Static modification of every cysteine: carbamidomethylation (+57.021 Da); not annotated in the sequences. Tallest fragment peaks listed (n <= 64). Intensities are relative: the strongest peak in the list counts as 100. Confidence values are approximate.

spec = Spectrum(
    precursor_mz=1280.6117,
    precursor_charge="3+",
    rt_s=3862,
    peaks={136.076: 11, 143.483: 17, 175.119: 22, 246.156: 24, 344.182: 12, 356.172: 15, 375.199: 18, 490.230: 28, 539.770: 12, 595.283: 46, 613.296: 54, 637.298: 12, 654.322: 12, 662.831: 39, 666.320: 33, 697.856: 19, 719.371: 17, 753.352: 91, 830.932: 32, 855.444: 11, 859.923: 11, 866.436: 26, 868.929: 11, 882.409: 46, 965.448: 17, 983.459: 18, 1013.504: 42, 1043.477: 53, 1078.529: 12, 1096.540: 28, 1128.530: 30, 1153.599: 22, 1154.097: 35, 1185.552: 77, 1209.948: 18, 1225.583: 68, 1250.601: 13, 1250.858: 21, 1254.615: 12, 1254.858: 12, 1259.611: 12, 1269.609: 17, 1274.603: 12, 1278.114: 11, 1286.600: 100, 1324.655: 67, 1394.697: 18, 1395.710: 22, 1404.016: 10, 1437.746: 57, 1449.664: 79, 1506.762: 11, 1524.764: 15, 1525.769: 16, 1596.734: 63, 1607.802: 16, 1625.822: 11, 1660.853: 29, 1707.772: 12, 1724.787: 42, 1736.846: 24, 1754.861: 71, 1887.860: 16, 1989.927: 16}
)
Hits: {"AFHPDSNITLEVLSTEPTYQFYTGDFLSAGYEAR": "99%"}
PTMs: none; Formula: C175H251N41O57; Monoisotopic mass: 3838.8003 Da; Precursor error: +3.4 ppm; Share of listed intensity explained: 81%; Cleavages seen: 25 of 33; Neutral mass: 3838.813 Da; Order taken from the database: A1-H3, P4-I8, P17-T18, G30-Y31
Assignments: 175.119 -> y1 | 246.156 -> y2 | 375.199 -> y3 | 595.283 -> y5 | 666.320 -> y6 | 753.352 -> y7 | 866.436 -> y8 | 1013.504 -> y9 | 1128.530 -> y10 | 1185.552 -> y11 | 1286.600 -> y12 | 1449.664 -> y13 | 1596.734 -> y14 | 1724.787 -> y15 | 1887.860 -> y16 | 1043.477 -> y18^2+ | 356.172 -> b3 | 882.409 -> b8 | 983.459 -> b9 | 1096.540 -> b10 | 1225.583 -> b11 | 613.296 -> b11^2+ | 1324.655 -> b12 | 662.831 -> b12^2+ | 1437.746 -> b13 | 719.371 -> b13^2+ | 1524.764 -> b14 | 1625.822 -> b15 | 1754.861 -> b16 | 1707.772 -> y15-NH3 | 965.448 -> b9-H2O | 1078.529 -> b10-H2O | 539.770 -> b10-H2O^2+ | 654.322 -> b12-NH3^2+ | 1506.762 -> b14-H2O | 1607.802 -> b15-H2O | 1736.846 -> b16-H2O | 868.929 -> b16-H2O^2+ | 1274.603 -> precursor-H2O^3+ | 344.182 -> int. TLE | 490.230 -> int. PTYQ | 637.298 -> int. PTYQF | 136.076 -> imm Y | 1525.769 -> b14 13C

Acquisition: Protease: trypsin. Source instrument: Orbitrap Ascend.